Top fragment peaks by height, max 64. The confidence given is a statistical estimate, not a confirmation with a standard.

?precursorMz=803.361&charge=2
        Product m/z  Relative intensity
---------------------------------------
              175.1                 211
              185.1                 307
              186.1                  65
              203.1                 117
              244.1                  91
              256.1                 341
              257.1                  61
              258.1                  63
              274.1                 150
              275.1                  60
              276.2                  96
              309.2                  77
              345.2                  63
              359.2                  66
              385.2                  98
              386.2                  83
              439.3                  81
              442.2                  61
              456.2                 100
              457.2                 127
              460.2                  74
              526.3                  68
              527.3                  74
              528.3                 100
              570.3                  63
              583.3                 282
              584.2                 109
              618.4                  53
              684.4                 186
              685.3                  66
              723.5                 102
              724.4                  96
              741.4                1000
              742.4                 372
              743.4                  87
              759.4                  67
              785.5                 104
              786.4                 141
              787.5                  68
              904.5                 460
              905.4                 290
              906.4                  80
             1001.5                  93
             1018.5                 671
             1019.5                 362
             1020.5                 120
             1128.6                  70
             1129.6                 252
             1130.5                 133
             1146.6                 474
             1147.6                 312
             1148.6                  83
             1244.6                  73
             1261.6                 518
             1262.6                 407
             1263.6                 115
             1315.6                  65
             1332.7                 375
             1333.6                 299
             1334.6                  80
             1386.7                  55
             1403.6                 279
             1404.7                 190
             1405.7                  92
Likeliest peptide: TTAADQNYGTGSYTR (confidence 99%)
PTMs: none | Elemental formula: C66H100N20O27 | Monoisotopic mass: 1604.7067 Da | Bond coverage: 12 of 14 | Observed mass: 1604.707 Da | Order taken from the database: T14-R15
Peak annotations: 276.2 -> y2; 439.3 -> y3; 526.3 -> y4; 583.3 -> y5; 684.4 -> y6; 741.4 -> y7; 904.5 -> y8; 1018.5 -> y9; 1146.6 -> y10; 1261.6 -> y11; 1332.7 -> y12; 1403.6 -> y13; 203.1 -> b2; 274.1 -> b3; 345.2 -> b4; 460.2 -> b5; 258.1 -> y2-H2O; 723.5 -> y7-H2O; 1001.5 -> y9-NH3; 1128.6 -> y10-H2O; 1129.6 -> y10-NH3; 1244.6 -> y11-NH3; 1315.6 -> y12-NH3; 1386.7 -> y13-NH3; 185.1 -> b2-H2O; 256.1 -> b3-H2O; 442.2 -> b5-H2O; 570.3 -> b6-H2O; 175.1 -> y1 or a2; 584.2 -> y5+i; 742.4 -> y7+i; 1019.5 -> y9+i; 1130.5 -> y10-NH3+i; 1147.6 -> y10+i; 1262.6 -> y11+i; 1333.6 -> y12+i; 1404.7 -> y13+i

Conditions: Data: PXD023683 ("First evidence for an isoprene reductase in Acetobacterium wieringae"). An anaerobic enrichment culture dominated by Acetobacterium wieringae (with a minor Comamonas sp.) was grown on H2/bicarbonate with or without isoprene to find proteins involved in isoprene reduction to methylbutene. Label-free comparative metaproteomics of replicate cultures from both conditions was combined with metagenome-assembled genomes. Sample conditions: organism: enrichment culture (Acetobacterium wieringae and Comamonas sp.); material: cells; medium: H2/bicarbonate minimal medium; treatment: isoprene; time: 10 days. The protease used was trypsin. Instrument: Orbitrap Fusion Lumos, HCD. Fragment masses are of low resolution, good to about 0.5 m/z.